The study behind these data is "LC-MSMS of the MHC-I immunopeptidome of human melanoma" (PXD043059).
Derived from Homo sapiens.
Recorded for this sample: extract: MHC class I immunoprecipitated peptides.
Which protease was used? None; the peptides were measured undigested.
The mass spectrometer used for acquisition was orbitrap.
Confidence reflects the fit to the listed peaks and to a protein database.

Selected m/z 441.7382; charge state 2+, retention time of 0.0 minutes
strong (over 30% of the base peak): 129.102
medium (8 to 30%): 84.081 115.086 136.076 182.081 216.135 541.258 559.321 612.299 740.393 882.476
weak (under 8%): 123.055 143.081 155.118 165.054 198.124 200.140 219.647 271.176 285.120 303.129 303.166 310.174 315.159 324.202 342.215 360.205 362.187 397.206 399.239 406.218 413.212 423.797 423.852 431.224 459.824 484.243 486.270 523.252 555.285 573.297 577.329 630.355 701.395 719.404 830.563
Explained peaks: 182.081 is y1; 310.174 is y2; 397.206 is y3; 484.243 is y4; 541.258 is y5; 612.299 is y6; 740.393 is y7; 406.218 is y8²⁺; 143.081 is b2; 271.176 is b3; 342.215 is b4; 399.239 is b5; 486.270 is b6; 573.297 is b7; 701.395 is b8; 523.252 is y5-H2O; 362.187 is y7-NH3²⁺; 324.202 is b4-H2O; 555.285 is b7-H2O; 115.086 is a2; 198.124 is int SK-H2O; 200.140 is int AK; 216.135 is int SK; 303.129 is int AGSS; 303.166 is int SSK; 84.081 is immonium K-NH3; 136.076 is immonium Y
Putative peptide: AAKAGSSKY, very strong, 99%
Elemental formula: C38H63N11O13
Explained intensity: 52%
From protein: Leucine--tRNA ligase, cytoplasmic (LARS1, Q9P2J5)
Residues: 148-156
Neutral mass: 881.462 Da
Residues whose order the peaks leave open: none